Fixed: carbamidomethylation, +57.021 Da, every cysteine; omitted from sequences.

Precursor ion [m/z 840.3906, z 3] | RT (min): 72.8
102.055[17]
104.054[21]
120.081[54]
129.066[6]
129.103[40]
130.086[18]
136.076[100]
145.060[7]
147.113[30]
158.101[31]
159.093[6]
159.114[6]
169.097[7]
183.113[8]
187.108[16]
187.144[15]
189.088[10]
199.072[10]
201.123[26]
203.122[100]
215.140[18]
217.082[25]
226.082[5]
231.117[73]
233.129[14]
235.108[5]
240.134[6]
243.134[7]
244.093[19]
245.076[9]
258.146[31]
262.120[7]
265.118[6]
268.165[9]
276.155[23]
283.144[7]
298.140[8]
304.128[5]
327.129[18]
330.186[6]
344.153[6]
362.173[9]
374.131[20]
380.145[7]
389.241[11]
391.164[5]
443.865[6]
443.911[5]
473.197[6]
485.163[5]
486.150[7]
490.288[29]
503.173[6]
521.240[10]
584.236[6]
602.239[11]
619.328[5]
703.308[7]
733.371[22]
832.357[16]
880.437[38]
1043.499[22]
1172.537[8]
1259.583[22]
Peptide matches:
#1 MVVSGNDEVTDLSEYFNETIEK, 0.99
Modifications: none
Calculated monoisotopic mass: 2518.1421 Da
Precursor mass error: +3.1 ppm
Neutral mass: 2518.150 Da
Stretches of unproven order: M1-V2, S4-D7, V9-L12
Labelled peaks: {"203.122": "a2", "136.076": "imm(Y)", "231.117": "b2", "120.081": "imm(F)", "129.103": "y1-18", "880.437": "y7", "258.146": "y2-18", "147.113": "y1", "490.288": "y4", "201.123": "VT internal", "217.082": "TD internal", "276.155": "y2", "733.371": "y6", "1259.583": "y10", "1043.499": "y8", "104.054": "imm(M)", "374.131": "SGND internal", "244.093": "NE internal", "130.086": "y1-17", "215.140": "TI internal", "102.055": "imm(E)", "187.108": "VS internal", "832.357": "b8", "187.144": "TI-28 internal", "389.241": "y3", "189.088": "TD-28 internal", "199.072": "TD-18 internal", "245.076": "DE internal", "183.113": "VT-18 internal", "1172.537": "y9", "262.120": "FN internal", "703.308": "b7", "145.060": "SG internal", "243.134": "IE internal", "380.145": "SEY internal", "169.097": "VS-18 internal", "330.186": "b3", "159.114": "VS-28 internal", "226.082": "NE-18 internal", "619.328": "y5", "391.164": "FNE internal"}

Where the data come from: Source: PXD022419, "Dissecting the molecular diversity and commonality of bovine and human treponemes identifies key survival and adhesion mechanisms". Sample details: material: cell pellet. Enzyme used for proteolysis: trypsin. Recorded on Q Exactive.